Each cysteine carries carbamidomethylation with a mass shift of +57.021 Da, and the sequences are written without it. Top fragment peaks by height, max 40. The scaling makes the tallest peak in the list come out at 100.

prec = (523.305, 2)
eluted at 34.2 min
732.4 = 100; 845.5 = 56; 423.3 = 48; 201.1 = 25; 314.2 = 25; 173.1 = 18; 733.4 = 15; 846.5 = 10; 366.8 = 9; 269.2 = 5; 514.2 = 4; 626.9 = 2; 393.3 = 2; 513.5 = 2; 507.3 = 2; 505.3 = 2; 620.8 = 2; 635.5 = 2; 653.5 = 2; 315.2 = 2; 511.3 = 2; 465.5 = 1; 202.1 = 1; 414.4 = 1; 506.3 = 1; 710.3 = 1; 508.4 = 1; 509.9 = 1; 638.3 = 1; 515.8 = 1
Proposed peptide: TVLPLEFAR
Conf.: high, 99%
Matched intensity: 91% | Backbone bonds with an ion: 2 of 8 | From protein: Iron-sulfur cluster assembly SufBD family protein Rv1461 (Rv1461, P9WFP7) | Organism: Mycobacterium tuberculosis | Measured neutral mass: 1044.595 Da | Residues whose order the peaks leave open: T1-V2, P4-R9
Annotation:
m/z 173.1: a2
m/z 201.1: b2
m/z 314.2: b3
m/z 366.8: y6^2
m/z 423.3: y7^2
m/z 505.3: y4-17
m/z 507.3: b5-17
m/z 514.2: p-18^2
m/z 732.4: y6
m/z 733.4: y6 13C
m/z 845.5: y7
m/z 846.5: y7 13C

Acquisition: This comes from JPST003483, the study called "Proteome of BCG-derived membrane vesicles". Biological source: Mycobacterium tuberculosis variant bovis BCG. Sample details: strain: BCG; material: membrane vesicles; extract: SDS-PAGE in-gel tryptic digest. Protease used: trypsin. Spectra from LTQ Orbitrap Velos Pro. Low-resolution MS/MS; allow 0.5 m/z on fragment masses.